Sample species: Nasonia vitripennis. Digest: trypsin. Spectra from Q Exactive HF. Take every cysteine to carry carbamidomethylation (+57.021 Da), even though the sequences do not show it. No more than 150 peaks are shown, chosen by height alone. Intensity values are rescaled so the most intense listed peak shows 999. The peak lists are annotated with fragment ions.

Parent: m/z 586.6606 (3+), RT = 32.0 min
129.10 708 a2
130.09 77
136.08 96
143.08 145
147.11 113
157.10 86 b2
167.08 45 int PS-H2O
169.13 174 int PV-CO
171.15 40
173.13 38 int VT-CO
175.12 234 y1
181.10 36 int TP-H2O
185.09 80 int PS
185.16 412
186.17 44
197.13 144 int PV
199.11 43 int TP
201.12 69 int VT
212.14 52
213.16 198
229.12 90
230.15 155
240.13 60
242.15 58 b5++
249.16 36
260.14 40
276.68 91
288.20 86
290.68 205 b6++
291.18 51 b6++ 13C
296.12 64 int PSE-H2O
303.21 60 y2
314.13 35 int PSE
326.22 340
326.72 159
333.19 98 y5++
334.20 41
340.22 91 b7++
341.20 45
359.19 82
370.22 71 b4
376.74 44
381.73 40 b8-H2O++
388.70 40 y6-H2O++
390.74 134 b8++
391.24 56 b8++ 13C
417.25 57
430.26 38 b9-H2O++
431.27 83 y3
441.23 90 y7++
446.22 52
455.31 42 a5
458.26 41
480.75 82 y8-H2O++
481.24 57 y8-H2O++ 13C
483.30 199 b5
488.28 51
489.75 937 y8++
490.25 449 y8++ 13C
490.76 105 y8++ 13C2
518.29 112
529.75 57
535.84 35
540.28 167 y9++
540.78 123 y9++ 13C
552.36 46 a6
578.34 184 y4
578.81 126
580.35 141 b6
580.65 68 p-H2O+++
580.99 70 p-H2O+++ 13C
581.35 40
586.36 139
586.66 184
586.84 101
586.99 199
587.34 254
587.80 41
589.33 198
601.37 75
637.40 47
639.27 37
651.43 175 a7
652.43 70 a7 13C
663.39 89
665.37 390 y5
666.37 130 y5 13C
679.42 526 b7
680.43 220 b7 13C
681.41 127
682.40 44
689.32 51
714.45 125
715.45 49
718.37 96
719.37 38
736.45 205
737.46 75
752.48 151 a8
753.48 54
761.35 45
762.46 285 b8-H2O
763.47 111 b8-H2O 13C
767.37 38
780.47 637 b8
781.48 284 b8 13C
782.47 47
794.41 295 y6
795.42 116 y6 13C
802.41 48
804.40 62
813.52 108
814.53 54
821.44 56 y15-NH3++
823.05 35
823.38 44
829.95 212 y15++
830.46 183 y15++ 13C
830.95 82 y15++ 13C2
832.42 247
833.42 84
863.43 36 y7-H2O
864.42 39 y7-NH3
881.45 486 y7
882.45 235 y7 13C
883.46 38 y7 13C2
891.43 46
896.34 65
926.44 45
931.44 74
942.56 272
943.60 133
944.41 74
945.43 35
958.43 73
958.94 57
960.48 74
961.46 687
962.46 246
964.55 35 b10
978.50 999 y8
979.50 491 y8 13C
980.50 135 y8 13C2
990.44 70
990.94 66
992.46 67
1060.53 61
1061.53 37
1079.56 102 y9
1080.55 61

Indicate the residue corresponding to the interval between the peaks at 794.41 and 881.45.
A gap of 87.04 fits serine (S), residue mass 87.03.

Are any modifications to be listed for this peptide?
No.

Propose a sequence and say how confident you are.
VGGRIPVTPSESFQKR
Assignment confidence: almost certain, 99%
Other candidates: nothing close
Probable co-eluting peptide: LVENEATEIR (2+, m/z 587.31): b2 at 213.16, y2 at 288.20, y3 at 417.25, y4 at 518.29, y5 at 589.33, y6 at 718.37, y7 at 832.42, y8 at 961.46, y9 at 1060.53